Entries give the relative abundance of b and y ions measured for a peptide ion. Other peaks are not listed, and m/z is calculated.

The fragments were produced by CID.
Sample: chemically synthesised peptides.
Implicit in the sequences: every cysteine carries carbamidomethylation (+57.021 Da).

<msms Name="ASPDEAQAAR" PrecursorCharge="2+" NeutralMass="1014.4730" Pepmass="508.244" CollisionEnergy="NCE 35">
<mzs>175.119 246.156 256.129 258.648 317.193 429.209 445.252 500.199 571.236 645.331 699.294 760.358 770.332 841.369 857.411</mzs>
<intensities>12 1 1 1 2 100 4 22 1 1 2 1 2 9 5</intensities>
<assignment>"y1" "y2" "b3" "y5²⁺" "y3" "y8²⁺" "y4" "b5" "b6" "y6" "b7" "y7" "b8" "b9" "y8"</assignment>
</msms>

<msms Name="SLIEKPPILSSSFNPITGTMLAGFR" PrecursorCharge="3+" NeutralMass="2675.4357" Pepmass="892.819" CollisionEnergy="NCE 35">
<mzs>282.169 286.176 314.207 322.187 334.703 379.209 383.229 398.213 439.771 443.250 450.246 477.247 496.313 533.789 539.829 563.330 571.345 582.316 583.345 626.861 639.337 668.398 694.370 700.395 756.387 757.417 765.451 795.418 799.903 805.943 843.419 852.440 862.485 878.535 899.961 913.009 953.487 956.503 991.619 992.044 1005.030 1066.571 1078.651 1163.624 1165.683 1178.135 1182.125 1252.715 1277.667 1295.209 1399.783 1424.735 1511.767 1513.826 1598.800 1610.879 1685.832 1723.963 1882.032 1912.000</mzs>
<intensities>1 1 3 3 1 20 1 1 1 11 18 1 1 1 2 26 10 50 7 3 19 4 19 5 6 41 3 26 4 11 13 78 22 17 3 18 76 2 18 18 2 12 9 100 24 7 19 15 27 1 18 4 4 24 1 1 1 1 1 1</intensities>
<assignment>"y5²⁺" "b5²⁺" "b3" "y2" "b6²⁺" "y3" "b7²⁺" "y7²⁺" "b8²⁺" "b4" "y4" "y9²⁺" "b9²⁺" "y10²⁺" "b10²⁺" "y5" "b5" "y11²⁺" "b11²⁺" "b12²⁺" "y12²⁺" "b6" "y6" "b13²⁺" "y14²⁺" "b14²⁺" "b7" "y7" "y15²⁺" "b15²⁺" "y16²⁺" "y8" "b16²⁺" "b8" "y17²⁺" "b17²⁺" "y9" "y18²⁺" "b9" "b19²⁺" "y19²⁺" "y10" "b10" "y11" "b11" "b23²⁺" "y22²⁺" "b12" "y12" "y24²⁺" "b13" "y13" "y14" "b14" "y15" "b15" "y16" "b16" "b18" "y18"</assignment>
</msms>

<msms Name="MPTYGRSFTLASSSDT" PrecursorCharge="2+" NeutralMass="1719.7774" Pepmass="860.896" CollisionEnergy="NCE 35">
<mzs>322.124 330.148 409.157 493.212 496.189 521.245 550.233 567.226 577.787 586.283 613.305 656.821 680.310 696.326 700.337 706.334 743.853 746.849 781.357 793.366 795.376 801.367</mzs>
<intensities>2 4 5 3 14 1 4 16 4 2 10 7 12 3 8 10 7 8 12 6 25 100</intensities>
<assignment>"y3" "b3" "y4" "b4" "y5" "b9²⁺" "b5" "y6" "b10²⁺" "y11²⁺" "b11²⁺" "b12²⁺" "y7" "y13²⁺" "b13²⁺" "b6" "b14²⁺" "y14²⁺" "y8" "b7" "y15²⁺" "b15²⁺"</assignment>
</msms>

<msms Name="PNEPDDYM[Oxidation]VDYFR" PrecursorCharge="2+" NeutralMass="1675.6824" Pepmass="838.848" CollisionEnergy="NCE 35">
<mzs>322.187 341.146 423.694 438.198 485.251 505.226 553.225 600.278 620.253 668.252 668.779 699.346 733.301 790.322 831.316 846.381 978.351 1009.445 1077.419 1124.472 1192.446 1239.499 1336.551 1355.510 1465.594 1502.578 1579.637</mzs>
<intensities>5 33 1 1 28 1 11 20 1 47 47 13 3 2 1 9 2 50 4 21 17 6 100 2 13 2 2</intensities>
<assignment>"y2" "b3" "y6²⁺" "b4" "y3" "y7²⁺" "b5" "y4" "y9²⁺" "b6" "y10²⁺" "y5" "y11²⁺" "y12²⁺" "b7" "y6" "b8" "y7" "b9" "y8" "b10" "y9" "y10" "b11" "y11" "b12" "y12"</assignment>
</msms>

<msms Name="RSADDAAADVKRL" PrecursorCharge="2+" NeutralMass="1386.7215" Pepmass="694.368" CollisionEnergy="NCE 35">
<mzs>244.140 288.203 315.178 344.156 351.219 379.675 416.298 430.204 437.188 479.769 515.366 537.283 545.231 616.269 616.318 628.821 630.393 687.306 701.430 758.343 772.468 843.505 873.370 958.532 972.438 1073.559 1100.533 1144.596 1231.628 1256.634</mzs>
<intensities>2 6 5 1 1 1 7 57 2 13 84 3 100 11 11 84 40 3 1 5 4 91 94 63 5 2 7 3 4 1</intensities>
<assignment>"b2" "y2" "b3" "b7²⁺" "y6²⁺" "b8²⁺" "y3" "b4" "b9²⁺" "y9²⁺" "y4" "y10²⁺" "b5" "b6" "y12²⁺" "b12²⁺" "y5" "b7" "y6" "b8" "y7" "y8" "b9" "y9" "b10" "y10" "b11" "y11" "y12" "b12"</assignment>
</msms>

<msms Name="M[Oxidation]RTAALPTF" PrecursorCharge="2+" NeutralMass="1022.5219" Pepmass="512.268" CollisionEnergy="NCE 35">
<mzs>166.086 267.134 274.136 304.144 330.679 364.187 379.205 405.191 429.729 438.751 476.229 477.271 547.266 548.308 619.345 660.350 720.393 757.403 858.450 876.494</mzs>
<intensities>2 1 1 1 1 73 7 1 18 1 1 7 8 2 1 100 1 1 5 1</intensities>
<assignment>"y1" "y2" "b5²⁺" "b2" "b6²⁺" "y3" "b7²⁺" "b3" "b8²⁺" "y8²⁺" "b4" "y4" "b5" "y5" "y6" "b6" "y7" "b7" "b8" "y8"</assignment>
</msms>

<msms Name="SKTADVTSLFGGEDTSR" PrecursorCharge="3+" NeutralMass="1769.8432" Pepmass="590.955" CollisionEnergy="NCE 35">
<mzs>175.119 194.613 216.134 262.151 301.661 304.138 317.182 332.648 352.185 361.159 363.199 388.219 395.701 434.693 452.243 478.226 491.235 503.246 525.777 534.751 554.288 582.798 585.275 602.314 607.268 634.810 647.320 664.290 692.323 703.362 704.833 721.311 727.842 755.357 778.365 790.394 798.873 842.413 868.380 903.478 981.464 1050.547 1068.496 1107.568 1164.589 1293.632</mzs>
<intensities>1 1 4 4 1 1 1 3 4 6 8 2 1 44 11 20 8 6 50 7 29 6 1 6 11 1 10 42 2 8 5 100 1 6 3 7 2 1 42 25 2 7 1 2 1 1</intensities>
<assignment>"y1" "b4²⁺" "b2" "y2" "b6²⁺" "y5²⁺" "b3" "y6²⁺" "b7²⁺" "y7²⁺" "y3" "b4" "b8²⁺" "y8²⁺" "b9²⁺" "y4" "y9²⁺" "b5" "b10²⁺" "y10²⁺" "b11²⁺" "b12²⁺" "y11²⁺" "b6" "y5" "y12²⁺" "b13²⁺" "y6" "y13²⁺" "b7" "b14²⁺" "y7" "y14²⁺" "b15²⁺" "y15²⁺" "b8" "b16²⁺" "y16²⁺" "y8" "b9" "y9" "b10" "y10" "b11" "b12" "b13"</assignment>
</msms>

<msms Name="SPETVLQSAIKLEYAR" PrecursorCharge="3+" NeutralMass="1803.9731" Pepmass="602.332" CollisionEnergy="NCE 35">
<mzs>175.119 185.092 205.113 246.156 269.635 314.135 326.177 390.224 409.219 415.182 446.766 482.285 514.251 525.801 538.262 577.824 589.830 627.335 634.366 646.372 651.346 695.906 698.888 746.430 755.393 779.441 780.419 810.951 815.938 842.425 859.478 892.525 913.463 963.562 1026.547 1050.594 1154.642 1267.726 1396.768</mzs>
<intensities>1 6 1 1 1 6 1 7 8 7 6 7 10 21 9 1 42 4 2 100 13 51 3 93 3 3 4 88 1 1 3 1 2 1 5 1 1 1 1</intensities>
<assignment>"y1" "b2" "y3²⁺" "y2" "y4²⁺" "b3" "y5²⁺" "y6²⁺" "y3" "b4" "y7²⁺" "y8²⁺" "b5" "y9²⁺" "y4" "b11²⁺" "y10²⁺" "b6" "b12²⁺" "y11²⁺" "y5" "y12²⁺" "b13²⁺" "y13²⁺" "b7" "y6" "b14²⁺" "y14²⁺" "b15²⁺" "b8" "y15²⁺" "y7" "b9" "y8" "b10" "y9" "b11" "b12" "b13"</assignment>
</msms>

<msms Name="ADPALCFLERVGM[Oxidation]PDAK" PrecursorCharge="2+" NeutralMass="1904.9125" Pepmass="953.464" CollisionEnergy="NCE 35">
<mzs>284.124 333.177 355.161 430.230 445.232 468.245 509.753 566.295 577.265 587.290 628.276 634.286 636.824 639.829 665.335 719.844 733.355 738.852 775.344 776.387 787.379 844.892 860.431 880.411 888.428 889.456 1017.471 1018.499 1131.583 1173.572 1272.641 1278.651 1329.662 1438.682 1476.697 1551.766 1573.750 1622.803 1688.777 1719.856 1759.814</mzs>
<intensities>1 1 1 7 1 1 1 1 1 1 1 3 1 1 1 2 2 1 2 2 1 1 100 2 2 6 3 3 2 3 6 1 3 4 8 1 1 1 6 1 1</intensities>
<assignment>"b3" "y3" "b4" "y4" "y8²⁺" "b5" "y9²⁺" "y10²⁺" "y5" "b10²⁺" "b6" "y6" "b11²⁺" "y11²⁺" "b12²⁺" "y12²⁺" "y7" "b13²⁺" "b7" "y13²⁺" "b14²⁺" "b15²⁺" "y15²⁺" "b16²⁺" "b8" "y8" "b9" "y9" "y10" "b10" "b11" "y11" "b12" "y12" "b13" "y13" "b14" "y14" "b15" "y15" "b16"</assignment>
</msms>

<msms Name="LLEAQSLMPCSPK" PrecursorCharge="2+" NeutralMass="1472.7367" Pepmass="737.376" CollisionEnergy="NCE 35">
<mzs>227.175 244.166 331.198 356.218 360.164 427.255 460.222 491.228 524.252 555.314 559.770 588.281 624.292 642.346 680.834 719.321 755.430 832.406 886.470 919.438 983.523 1047.496 1118.533 1143.554 1230.586 1247.576 1327.638 1360.660</mzs>
<intensities>2 2 3 3 1 6 1 2 1 8 1 100 7 6 2 41 10 12 38 26 1 10 10 4 7 5 1 1</intensities>
<assignment>"b2" "y2" "y3" "b3" "y6²⁺" "b4" "y8²⁺" "y4" "y9²⁺" "b5" "y10²⁺" "y5" "y11²⁺" "b6" "y12²⁺" "y6" "b7" "y7" "b8" "y8" "b9" "y9" "y10" "b10" "b11" "y11" "b12" "y12"</assignment>
</msms>

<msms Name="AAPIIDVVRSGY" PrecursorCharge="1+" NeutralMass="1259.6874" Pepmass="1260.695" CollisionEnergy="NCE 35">
<mzs>353.218 466.302 482.236 581.304 581.329 680.373 680.398 779.466 795.400 908.484 935.567 1021.568 1022.599 1079.621 1118.620 1189.658</mzs>
<intensities>1 2 3 7 7 100 100 4 7 3 24 1 6 12 19 3</intensities>
<assignment>"b4" "b5" "y4" "y5" "b6" "y6" "b7" "b8" "y7" "y8" "b9" "y9" "b10" "b11" "y10" "y11"</assignment>
</msms>

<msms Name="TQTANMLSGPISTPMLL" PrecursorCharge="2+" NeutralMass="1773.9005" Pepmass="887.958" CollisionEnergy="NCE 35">
<mzs>331.161 376.226 402.198 473.279 516.241 574.327 647.282 661.359 760.366 774.443 847.398 871.496 904.419 928.517 1001.472 1015.549 1114.556 1128.633 1201.588 1259.674 1302.636 1373.717 1399.689 1444.754 1530.729 1545.802 1643.813</mzs>
<intensities>1 1 3 69 5 29 19 45 48 8 42 36 10 75 1 96 100 36 33 8 75 6 1 1 16 1 1</intensities>
<assignment>"b3" "y3" "b4" "y4" "b5" "y5" "b6" "y6" "b7" "y7" "b8" "y8" "b9" "y9" "b10" "y10" "b11" "y11" "b12" "y12" "b13" "y13" "b14" "y14" "b15" "y15" "b16"</assignment>
</msms>